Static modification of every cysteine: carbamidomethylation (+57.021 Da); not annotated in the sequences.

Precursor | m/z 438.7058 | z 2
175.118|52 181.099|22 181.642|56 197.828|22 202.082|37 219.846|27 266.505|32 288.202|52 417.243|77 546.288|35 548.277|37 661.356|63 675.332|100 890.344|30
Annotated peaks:
175.118,y1 +R
288.202,y2 +I
417.243,y3 +E
546.288,y4 +E
675.332,y5 +E
202.082,b2 +SN
Match: SNEEEIR
P(correct): 99%
Molecular formula: C34H57N11O16
Intensity explained: 55%
Cleavages seen: 5 of 6
Protein match: Nucleoside transporter FUN26 (FUN26, P31381)
Order taken from the database: S1-N2

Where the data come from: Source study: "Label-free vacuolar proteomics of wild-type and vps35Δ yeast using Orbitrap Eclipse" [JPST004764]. Taxon: Saccharomyces cerevisiae. The enzyme used for digestion was trypsin. Acquired on Orbitrap Eclipse with HCD.